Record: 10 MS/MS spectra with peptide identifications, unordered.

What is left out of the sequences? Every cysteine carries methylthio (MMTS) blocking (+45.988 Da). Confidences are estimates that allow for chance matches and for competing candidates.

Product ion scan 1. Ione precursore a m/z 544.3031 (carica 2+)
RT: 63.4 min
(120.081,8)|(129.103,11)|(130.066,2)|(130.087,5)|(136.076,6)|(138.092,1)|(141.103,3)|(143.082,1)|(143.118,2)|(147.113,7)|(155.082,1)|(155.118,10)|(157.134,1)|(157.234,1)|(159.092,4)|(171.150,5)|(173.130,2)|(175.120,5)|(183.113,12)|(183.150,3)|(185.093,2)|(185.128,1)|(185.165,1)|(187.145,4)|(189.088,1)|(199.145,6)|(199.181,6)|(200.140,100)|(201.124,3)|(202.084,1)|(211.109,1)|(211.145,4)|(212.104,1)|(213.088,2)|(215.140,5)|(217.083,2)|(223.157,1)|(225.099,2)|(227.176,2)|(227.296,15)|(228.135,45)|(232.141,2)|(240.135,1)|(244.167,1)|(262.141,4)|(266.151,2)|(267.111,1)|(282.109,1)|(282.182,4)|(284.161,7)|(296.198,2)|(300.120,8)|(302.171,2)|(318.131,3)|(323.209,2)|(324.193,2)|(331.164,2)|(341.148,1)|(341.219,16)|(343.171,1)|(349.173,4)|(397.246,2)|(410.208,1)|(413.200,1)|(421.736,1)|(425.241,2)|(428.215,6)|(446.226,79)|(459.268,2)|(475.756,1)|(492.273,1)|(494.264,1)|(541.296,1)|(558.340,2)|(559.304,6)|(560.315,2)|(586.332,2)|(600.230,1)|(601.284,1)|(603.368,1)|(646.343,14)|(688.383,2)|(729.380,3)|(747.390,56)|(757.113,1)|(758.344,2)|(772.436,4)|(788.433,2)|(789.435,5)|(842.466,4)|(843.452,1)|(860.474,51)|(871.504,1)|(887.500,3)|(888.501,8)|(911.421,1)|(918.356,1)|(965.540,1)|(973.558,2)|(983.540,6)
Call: NLITSLPSDK (99%)
Calculated mass: 1086.5921 Da
Mass error: -0.4 ppm
Explained intensity: 74%
Backbone bonds with an ion: 8 of 9
Identified fragments: 147.11 [y1], 262.14 [y2], 349.17 [y3], 446.23 [y4], 646.34 [y6], 747.39 [y7], 860.47 [y8], 973.56 [y9], 228.14 [b2], 341.22 [b3], 129.10 [y1-H2O], 130.09 [y1-NH3], 331.16 [y3-H2O], 428.22 [y4-H2O], 541.30 [y5-H2O], 729.38 [y7-H2O], 842.47 [y8-H2O], 843.45 [y8-NH3], 421.74 [y8-H2O++], 211.11 [b2-NH3], 323.21 [b3-H2O], 324.19 [b3-NH3], 425.24 [b4-NH3], 200.14 [a2], 173.13 [int SL-CO], 183.11 [int SL-H2O], 183.15 [int LP-CO], 185.09 [int PS], 187.15 [int IT-CO], 189.09 [int TS], 199.18 [int LI-CO], 201.12 [int SL], 211.15 [int LP], 215.14 [int IT], 227.18 [int LI], 282.11 [int PSD-H2O], 284.16 [int ITS-H2O], 300.12 [int PSD], 302.17 [int ITS]

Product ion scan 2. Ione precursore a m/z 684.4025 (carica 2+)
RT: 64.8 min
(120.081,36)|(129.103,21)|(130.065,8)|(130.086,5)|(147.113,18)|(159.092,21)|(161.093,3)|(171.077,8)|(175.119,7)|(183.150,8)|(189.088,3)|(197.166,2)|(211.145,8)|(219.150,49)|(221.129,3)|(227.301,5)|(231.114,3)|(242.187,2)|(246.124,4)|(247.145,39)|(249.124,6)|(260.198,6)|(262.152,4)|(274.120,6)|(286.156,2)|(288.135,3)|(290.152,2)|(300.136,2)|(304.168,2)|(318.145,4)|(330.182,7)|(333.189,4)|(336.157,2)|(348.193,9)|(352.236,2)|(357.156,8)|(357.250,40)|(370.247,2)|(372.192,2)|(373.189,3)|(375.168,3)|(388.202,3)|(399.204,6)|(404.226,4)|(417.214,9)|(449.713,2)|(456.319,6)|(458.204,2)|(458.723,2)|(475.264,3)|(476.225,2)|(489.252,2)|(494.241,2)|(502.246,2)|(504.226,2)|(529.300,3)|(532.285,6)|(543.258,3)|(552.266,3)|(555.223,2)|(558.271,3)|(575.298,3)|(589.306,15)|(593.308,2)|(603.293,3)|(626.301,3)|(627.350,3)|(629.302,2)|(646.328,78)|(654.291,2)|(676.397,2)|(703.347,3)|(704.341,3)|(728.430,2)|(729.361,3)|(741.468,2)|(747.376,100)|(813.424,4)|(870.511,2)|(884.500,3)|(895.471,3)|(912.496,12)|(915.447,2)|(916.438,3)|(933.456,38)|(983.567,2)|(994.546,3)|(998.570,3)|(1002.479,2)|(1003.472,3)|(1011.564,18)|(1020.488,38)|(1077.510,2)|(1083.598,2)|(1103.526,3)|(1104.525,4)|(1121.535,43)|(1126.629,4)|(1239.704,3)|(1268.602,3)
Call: KLQQEWVVPLK (99%)
Calculated mass: 1366.7973 Da
Mass error: -5.0 ppm
Explained intensity: 22%
Backbone bonds with an ion: 10 of 10
Identified fragments: 147.11 [y1], 260.20 [y2], 357.25 [y3], 456.32 [y4], 741.47 [y6], 870.51 [y7], 998.57 [y8], 1126.63 [y9], 1239.70 [y10], 242.19 [b2], 370.25 [b3], 627.35 [b5], 813.42 [b6], 912.50 [b7], 1011.56 [b8], 129.10 [y1-H2O], 130.09 [y1-NH3], 352.24 [b3-H2O], 895.47 [b7-NH3], 994.55 [b8-NH3], 884.50 [a7], 983.57 [a8], 159.09 [imm. W]

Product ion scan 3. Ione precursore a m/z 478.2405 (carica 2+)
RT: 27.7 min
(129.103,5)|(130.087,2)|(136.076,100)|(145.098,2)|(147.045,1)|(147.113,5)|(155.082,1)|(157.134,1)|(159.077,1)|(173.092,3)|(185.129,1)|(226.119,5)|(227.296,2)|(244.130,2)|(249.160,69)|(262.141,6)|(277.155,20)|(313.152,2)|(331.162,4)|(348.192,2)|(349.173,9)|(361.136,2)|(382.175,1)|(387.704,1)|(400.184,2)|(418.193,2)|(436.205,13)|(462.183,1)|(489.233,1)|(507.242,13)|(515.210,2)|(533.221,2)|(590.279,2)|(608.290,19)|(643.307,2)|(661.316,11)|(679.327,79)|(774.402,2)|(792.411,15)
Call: YLATASSDK (99%)
Calculated mass: 954.4658 Da
Mass error: +0.6 ppm
Explained intensity: 95%
Backbone bonds with an ion: 8 of 8
Identified fragments: 147.11 [y1], 262.14 [y2], 349.17 [y3], 436.21 [y4], 507.24 [y5], 608.29 [y6], 679.33 [y7], 792.41 [y8], 277.16 [b2], 348.19 [b3], 129.10 [y1-H2O], 130.09 [y1-NH3], 244.13 [y2-H2O], 331.16 [y3-H2O], 418.19 [y4-H2O], 489.23 [y5-H2O], 590.28 [y6-H2O], 661.32 [y7-H2O], 774.40 [y8-H2O], 387.70 [y8-H2O++], 249.16 [a2], 145.10 [int AT-CO], 155.08 [int AT-H2O], 157.13 [int LA-CO], 159.08 [int AS], 173.09 [int AT], 185.13 [int LA], 361.14 [int ASSD], 136.08 [imm. Y]

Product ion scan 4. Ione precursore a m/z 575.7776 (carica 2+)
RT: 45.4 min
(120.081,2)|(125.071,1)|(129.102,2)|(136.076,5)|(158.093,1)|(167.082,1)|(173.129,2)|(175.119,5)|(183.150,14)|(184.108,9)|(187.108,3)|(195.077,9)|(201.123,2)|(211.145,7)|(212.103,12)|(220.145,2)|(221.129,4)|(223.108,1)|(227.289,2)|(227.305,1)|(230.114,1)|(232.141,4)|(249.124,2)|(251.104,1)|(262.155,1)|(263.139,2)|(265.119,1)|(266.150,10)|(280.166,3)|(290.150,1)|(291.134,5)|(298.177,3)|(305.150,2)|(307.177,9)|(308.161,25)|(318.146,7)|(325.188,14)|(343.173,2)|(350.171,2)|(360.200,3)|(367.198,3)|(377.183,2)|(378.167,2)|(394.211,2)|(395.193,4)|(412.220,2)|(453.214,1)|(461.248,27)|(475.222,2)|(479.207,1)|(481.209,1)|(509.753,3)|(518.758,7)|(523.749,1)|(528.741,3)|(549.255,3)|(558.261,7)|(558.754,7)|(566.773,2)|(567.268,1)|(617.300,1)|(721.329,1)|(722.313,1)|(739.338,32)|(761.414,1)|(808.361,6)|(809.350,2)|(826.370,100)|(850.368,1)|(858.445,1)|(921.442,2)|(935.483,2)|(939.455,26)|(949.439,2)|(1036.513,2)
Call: NPLSYDTQGR (99%)
Calculated mass: 1149.5415 Da
Mass error: -0.7 ppm
Explained intensity: 80%
Backbone bonds with an ion: 8 of 9
Identified fragments: 175.12 [y1], 232.14 [y2], 360.20 [y3], 461.25 [y4], 739.34 [y6], 826.37 [y7], 939.46 [y8], 1036.51 [y9], 518.76 [y9++], 212.10 [b2], 325.19 [b3], 412.22 [b4], 158.09 [y1-NH3], 343.17 [y3-NH3], 721.33 [y6-H2O], 722.31 [y6-NH3], 808.36 [y7-H2O], 809.35 [y7-NH3], 921.44 [y8-H2O], 509.75 [y9-H2O++], 195.08 [b2-NH3], 307.18 [b3-H2O], 308.16 [b3-NH3], 394.21 [b4-H2O], 395.19 [b4-NH3], 558.26 [b5-NH3], 184.11 [a2], 566.77 [prec-H2O++], 567.27 [prec-NH3++], 173.13 [int LS-CO], 183.15 [int PL-CO], 201.12 [int LS], 211.15 [int PL], 223.11 [int SY-CO], 230.11 [int TQ], 251.10 [int SY], 280.17 [int PLS-H2O], 298.18 [int PLS], 136.08 [imm. Y]

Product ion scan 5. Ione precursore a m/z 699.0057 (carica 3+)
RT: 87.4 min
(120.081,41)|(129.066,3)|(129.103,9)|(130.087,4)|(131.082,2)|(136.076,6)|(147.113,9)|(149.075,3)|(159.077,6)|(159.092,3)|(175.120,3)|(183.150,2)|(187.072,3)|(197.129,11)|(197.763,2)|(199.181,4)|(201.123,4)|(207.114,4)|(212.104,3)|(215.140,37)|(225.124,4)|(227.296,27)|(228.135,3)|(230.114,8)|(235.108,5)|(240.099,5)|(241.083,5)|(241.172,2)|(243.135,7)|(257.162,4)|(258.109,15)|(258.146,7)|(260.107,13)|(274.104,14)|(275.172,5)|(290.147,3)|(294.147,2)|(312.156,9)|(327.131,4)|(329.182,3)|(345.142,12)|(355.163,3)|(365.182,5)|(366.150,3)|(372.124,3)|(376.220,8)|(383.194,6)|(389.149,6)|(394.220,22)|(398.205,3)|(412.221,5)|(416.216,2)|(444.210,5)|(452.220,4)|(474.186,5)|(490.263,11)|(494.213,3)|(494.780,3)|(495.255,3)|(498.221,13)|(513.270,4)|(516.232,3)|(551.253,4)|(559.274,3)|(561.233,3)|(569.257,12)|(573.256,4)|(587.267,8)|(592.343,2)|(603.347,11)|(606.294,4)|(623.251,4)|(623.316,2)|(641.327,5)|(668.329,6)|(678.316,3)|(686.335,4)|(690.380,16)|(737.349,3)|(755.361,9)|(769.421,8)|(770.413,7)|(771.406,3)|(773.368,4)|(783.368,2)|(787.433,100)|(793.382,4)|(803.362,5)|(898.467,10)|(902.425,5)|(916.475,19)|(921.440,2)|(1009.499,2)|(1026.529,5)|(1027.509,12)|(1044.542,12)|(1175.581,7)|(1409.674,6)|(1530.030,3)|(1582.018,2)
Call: EISADAVSFMQEPSLNTQK (99%)
Calculated mass: 2093.9939 Da
Mass error: +0.6 ppm
Explained intensity: 78%
Backbone bonds with an ion: 15 of 18
Identified fragments: 147.11 [y1], 275.17 [y2], 376.22 [y3], 490.26 [y4], 603.35 [y5], 690.38 [y6], 787.43 [y7], 394.22 [y7++], 916.48 [y8], 1044.54 [y9], 1175.58 [y10], 1409.67 [y12], 243.14 [b2], 516.23 [b5], 587.27 [b6], 686.34 [b7], 773.37 [b8], 129.10 [y1-H2O], 130.09 [y1-NH3], 257.16 [y2-H2O], 258.15 [y2-NH3], 769.42 [y7-H2O], 770.41 [y7-NH3], 898.47 [y8-H2O], 1026.53 [y9-H2O], 1027.51 [y9-NH3], 225.12 [b2-H2O], 312.16 [b3-H2O], 383.19 [b4-H2O], 498.22 [b5-H2O], 569.26 [b6-H2O], 668.33 [b7-H2O], 755.36 [b8-H2O], 902.43 [b9-H2O], 215.14 [a2], 559.27 [a6], 131.08 [int SA-CO], 159.08 [int SA], 187.07 [int AD], 201.12 [int IS], 207.11 [int SF-CO], 212.10 [int TQ-H2O], 228.14 [int LN], 230.11 [int TQ], 235.11 [int SF], 240.10 [int QE-H2O], 258.11 [int QE], 260.11 [int MQ], 274.10 [int SAD], 329.18 [int LNT], 345.14 [int SADA], 355.16 [int QEP], 366.15 [int SFM], 389.15 [int MQE], 412.22 [int PSLN], 416.22 [int SLNT], 513.27 [int PSLNT], 641.33 [int PSLNTQ], 120.08 [imm. F]

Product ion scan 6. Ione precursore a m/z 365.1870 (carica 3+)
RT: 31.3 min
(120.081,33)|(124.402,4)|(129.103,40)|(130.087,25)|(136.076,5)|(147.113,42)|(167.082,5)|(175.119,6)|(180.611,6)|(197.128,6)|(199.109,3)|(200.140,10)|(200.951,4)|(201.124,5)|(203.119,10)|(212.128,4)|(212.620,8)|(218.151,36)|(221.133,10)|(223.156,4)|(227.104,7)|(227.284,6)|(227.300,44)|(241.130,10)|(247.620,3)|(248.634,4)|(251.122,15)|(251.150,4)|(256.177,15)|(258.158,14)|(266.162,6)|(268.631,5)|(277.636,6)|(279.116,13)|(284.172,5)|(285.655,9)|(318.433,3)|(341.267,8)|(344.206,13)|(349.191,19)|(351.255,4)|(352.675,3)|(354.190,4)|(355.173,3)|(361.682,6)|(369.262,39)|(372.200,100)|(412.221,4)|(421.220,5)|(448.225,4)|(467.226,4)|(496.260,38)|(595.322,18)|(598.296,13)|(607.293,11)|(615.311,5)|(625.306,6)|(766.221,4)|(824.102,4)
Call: TRNPEFMAK (99%)
Calculated mass: 1092.5386 Da
Mass error: +0.5 ppm
Explained intensity: 63%
Backbone bonds with an ion: 7 of 8
Identified fragments: 147.11 [y1], 218.15 [y2], 349.19 [y3], 496.26 [y4], 248.63 [y4++], 625.31 [y5], 361.68 [y6++], 258.16 [b2], 372.20 [b3], 598.30 [b5], 129.10 [y1-H2O], 130.09 [y1-NH3], 200.14 [y2-H2O], 201.12 [y2-NH3], 607.29 [y5-H2O], 352.68 [y6-H2O++], 241.13 [b2-NH3], 354.19 [b3-H2O], 355.17 [b3-NH3], 344.21 [a3], 199.11 [int PE-CO], 227.10 [int PE], 251.12 [int FM-CO], 279.12 [int FM], 120.08 [imm. F]

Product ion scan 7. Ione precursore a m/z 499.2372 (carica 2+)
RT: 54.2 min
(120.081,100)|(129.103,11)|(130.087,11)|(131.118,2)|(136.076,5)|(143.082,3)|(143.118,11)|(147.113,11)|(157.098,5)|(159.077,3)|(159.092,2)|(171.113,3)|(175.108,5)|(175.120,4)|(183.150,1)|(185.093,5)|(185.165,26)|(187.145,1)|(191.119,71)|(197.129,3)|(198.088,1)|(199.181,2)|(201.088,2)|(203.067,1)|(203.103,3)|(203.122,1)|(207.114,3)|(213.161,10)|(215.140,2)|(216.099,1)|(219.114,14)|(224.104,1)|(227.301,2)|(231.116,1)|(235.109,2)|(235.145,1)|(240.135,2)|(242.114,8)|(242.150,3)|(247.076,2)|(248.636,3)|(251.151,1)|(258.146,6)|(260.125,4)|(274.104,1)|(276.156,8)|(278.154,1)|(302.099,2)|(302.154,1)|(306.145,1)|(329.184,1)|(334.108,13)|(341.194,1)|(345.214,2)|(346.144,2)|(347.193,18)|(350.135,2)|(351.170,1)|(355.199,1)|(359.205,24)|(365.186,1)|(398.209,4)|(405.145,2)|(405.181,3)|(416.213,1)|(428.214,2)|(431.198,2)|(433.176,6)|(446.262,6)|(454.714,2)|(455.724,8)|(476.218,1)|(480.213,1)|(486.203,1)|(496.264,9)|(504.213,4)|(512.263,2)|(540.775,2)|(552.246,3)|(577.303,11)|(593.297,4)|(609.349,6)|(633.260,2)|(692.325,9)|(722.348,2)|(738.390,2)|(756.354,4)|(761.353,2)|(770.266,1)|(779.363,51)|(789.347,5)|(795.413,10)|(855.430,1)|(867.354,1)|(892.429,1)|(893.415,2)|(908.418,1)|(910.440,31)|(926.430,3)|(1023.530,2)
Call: AFSDMVAEK (99%)
Calculated mass: 996.4586 Da
Mass error: +1.2 ppm
Explained intensity: 60%
Backbone bonds with an ion: 8 of 8
Identified fragments: 147.11 [y1], 276.16 [y2], 347.19 [y3], 446.26 [y4], 577.30 [y5], 692.33 [y6], 779.36 [y7], 926.43 [y8], 219.11 [b2], 306.15 [b3], 129.10 [y1-H2O], 130.09 [y1-NH3], 258.15 [y2-H2O], 329.18 [y3-H2O], 761.35 [y7-H2O], 908.42 [y8-H2O], 454.71 [y8-H2O++], 191.12 [a2], 278.15 [a3], 143.12 [int VA-CO], 171.11 [int VA], 201.09 [int AE], 203.07 [int SD], 203.12 [int MV-CO], 207.11 [int FS-CO], 231.12 [int MV], 235.11 [int FS], 247.08 [int DM], 302.15 [int MVA], 334.11 [int SDM], 346.14 [int DMV], 350.14 [int FSD], 431.20 [int MVAE], 433.18 [int SDMV], 120.08 [imm. F]

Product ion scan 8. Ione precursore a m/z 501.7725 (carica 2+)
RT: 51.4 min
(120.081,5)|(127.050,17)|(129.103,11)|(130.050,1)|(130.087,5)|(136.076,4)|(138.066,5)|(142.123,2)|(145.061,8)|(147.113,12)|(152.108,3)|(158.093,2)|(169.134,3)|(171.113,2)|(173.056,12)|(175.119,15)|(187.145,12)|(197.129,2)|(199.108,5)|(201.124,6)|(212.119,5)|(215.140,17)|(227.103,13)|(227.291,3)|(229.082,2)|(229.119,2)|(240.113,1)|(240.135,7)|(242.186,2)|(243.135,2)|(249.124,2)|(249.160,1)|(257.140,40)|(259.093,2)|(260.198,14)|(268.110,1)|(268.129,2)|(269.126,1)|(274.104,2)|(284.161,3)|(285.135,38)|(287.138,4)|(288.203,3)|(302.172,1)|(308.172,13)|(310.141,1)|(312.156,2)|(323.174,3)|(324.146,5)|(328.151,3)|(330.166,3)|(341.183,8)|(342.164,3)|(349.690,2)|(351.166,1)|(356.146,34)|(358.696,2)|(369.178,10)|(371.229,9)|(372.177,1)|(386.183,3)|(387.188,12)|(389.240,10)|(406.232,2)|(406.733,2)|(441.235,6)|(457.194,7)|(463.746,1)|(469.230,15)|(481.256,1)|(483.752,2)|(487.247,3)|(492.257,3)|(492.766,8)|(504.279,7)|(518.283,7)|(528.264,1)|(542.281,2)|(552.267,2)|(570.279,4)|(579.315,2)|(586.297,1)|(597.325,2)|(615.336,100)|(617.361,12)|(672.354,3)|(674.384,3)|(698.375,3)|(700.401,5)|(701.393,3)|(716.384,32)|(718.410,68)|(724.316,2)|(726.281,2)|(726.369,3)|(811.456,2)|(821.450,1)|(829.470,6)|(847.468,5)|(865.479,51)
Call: HFTISIER (99%)
Calculated mass: 1001.5294 Da
Mass error: +1.0 ppm
Explained intensity: 34%
Backbone bonds with an ion: 6 of 7
Identified fragments: 175.12 [y1], 504.28 [y4], 617.36 [y5], 718.41 [y6], 865.48 [y7], 285.14 [b2], 386.18 [b3], 586.30 [b5], 158.09 [y1-NH3], 287.14 [y2-NH3], 487.25 [y4-NH3], 700.40 [y6-H2O], 847.47 [y7-H2O], 481.26 [b4-H2O], 257.14 [a2], 492.77 [prec-H2O++], 284.16 [int TIS-H2O], 302.17 [int TIS], 312.16 [int SIE-H2O], 330.17 [int SIE], 120.08 [imm. F]

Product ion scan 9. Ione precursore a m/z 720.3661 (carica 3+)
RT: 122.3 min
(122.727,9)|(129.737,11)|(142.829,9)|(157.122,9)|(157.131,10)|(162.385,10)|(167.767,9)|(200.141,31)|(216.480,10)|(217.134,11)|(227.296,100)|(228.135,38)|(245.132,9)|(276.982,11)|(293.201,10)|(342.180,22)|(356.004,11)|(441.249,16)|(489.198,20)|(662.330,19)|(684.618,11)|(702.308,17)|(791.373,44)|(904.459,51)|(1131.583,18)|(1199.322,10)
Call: NLNVPFEDVNILENEMLR (90%)
Calculated mass: 2158.0729 Da
Mass error: +1.7 ppm
Explained intensity: 54%
Backbone bonds with an ion: 7 of 17
Identified fragments: 662.33 [y5], 791.37 [y6], 904.46 [y7], 1131.58 [y9], 228.14 [b2], 342.18 [b3], 441.25 [b4], 200.14 [a2], 245.13 [int ML], 489.20 [int PFED], 702.31 [int PFEDVN]

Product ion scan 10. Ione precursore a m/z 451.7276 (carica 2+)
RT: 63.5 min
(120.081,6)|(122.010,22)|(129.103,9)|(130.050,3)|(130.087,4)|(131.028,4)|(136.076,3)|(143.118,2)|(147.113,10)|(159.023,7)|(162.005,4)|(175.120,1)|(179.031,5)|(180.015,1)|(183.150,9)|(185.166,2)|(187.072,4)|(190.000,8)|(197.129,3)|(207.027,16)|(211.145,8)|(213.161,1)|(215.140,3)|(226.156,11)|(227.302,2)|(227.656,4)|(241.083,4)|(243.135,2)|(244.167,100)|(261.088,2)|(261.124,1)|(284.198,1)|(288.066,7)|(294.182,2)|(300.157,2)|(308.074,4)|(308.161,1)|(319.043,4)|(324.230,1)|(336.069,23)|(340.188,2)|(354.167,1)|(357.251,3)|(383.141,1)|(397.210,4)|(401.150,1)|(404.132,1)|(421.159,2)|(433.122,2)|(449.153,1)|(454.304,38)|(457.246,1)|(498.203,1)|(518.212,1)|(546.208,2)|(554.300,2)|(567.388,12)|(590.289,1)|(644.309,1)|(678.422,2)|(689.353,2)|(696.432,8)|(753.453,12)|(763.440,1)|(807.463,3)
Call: CGEIPIPK (99%)
Calculated mass: 901.4401 Da
Mass error: +0.6 ppm
Explained intensity: 79%
Backbone bonds with an ion: 7 of 7
Identified fragments: 147.11 [y1], 244.17 [y2], 357.25 [y3], 454.30 [y4], 227.66 [y4++], 567.39 [y5], 284.20 [y5++], 696.43 [y6], 753.45 [y7], 207.03 [b2], 336.07 [b3], 449.15 [b4], 546.21 [b5], 129.10 [y1-H2O], 130.09 [y1-NH3], 226.16 [y2-H2O], 678.42 [y6-H2O], 122.01 [a1], 179.03 [a2], 308.07 [a3], 421.16 [a4], 518.21 [a5], 183.15 [int IP-CO], 187.07 [int GE], 211.15 [int IP], 215.14 [int EI-CO], 243.14 [int EI], 300.16 [int GEI], 324.23 [int IPI], 340.19 [int EIP], 397.21 [int GEIP]

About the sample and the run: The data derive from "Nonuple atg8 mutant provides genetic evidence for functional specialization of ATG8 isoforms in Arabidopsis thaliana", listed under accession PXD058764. organism=Arabidopsis thaliana. Experimental condition: strain: Col-0; material: seedlings, 7-day-old; extract: streptavidin pull-down of biotinylated proteins, on-bead trypsin digest. Proteolytic enzyme: trypsin. Peptides were fragmented with HCD and the spectra were recorded on Orbitrap Exploris 480.